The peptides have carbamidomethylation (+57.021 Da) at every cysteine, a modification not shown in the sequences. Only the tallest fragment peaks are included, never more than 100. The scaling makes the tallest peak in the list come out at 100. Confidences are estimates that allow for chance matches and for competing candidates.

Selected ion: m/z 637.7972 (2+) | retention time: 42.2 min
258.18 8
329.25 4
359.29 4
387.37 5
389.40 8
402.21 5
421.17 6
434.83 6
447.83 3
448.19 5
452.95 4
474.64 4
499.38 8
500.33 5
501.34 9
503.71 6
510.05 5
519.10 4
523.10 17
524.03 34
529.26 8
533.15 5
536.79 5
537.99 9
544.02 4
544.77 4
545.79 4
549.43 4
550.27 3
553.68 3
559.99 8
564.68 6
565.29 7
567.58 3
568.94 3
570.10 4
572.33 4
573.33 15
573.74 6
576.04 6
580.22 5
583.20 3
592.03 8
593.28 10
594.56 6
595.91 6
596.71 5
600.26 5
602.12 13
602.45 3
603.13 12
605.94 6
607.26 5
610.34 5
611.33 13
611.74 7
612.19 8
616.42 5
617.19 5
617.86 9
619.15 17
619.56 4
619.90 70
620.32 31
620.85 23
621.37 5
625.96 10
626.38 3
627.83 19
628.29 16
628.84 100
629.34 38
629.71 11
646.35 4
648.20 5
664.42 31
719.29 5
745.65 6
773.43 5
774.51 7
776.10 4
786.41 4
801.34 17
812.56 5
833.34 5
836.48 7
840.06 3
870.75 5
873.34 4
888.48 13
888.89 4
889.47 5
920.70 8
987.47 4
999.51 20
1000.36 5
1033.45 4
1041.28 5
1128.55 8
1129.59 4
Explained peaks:
602.12: y(5)
774.51: y(7) +GD
888.48: y(8) +N
573.33: y(10)^2+ +PC
501.34: b(4)
786.41: b(7) +GDL
1128.55: y(10)-NH3
628.84: prec-H2O^2+
1129.59: y(10)-NH3 M+1
Leading candidate: EPCNGDLNLSR
Estimated confidence: weak, 60%
Also possible: ENNKCELPDR [very weak, 5%]
More than one peptide fits the precursor and some of the fragments.
Observed mass: 1273.580 Da

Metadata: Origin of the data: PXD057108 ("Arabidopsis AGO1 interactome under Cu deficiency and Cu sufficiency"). Sample origin: Arabidopsis thaliana. Conditions of this sample: strain: Col-0; material: seedlings; time: 12 days growth; extract: Strep-Tactin affinity purification of TST-AGO1 complexes. Protease used: trypsin. Instrument used: Orbitrap Fusion. Fragmentation used: CID. Fragment m/z values are accurate only to about 0.5.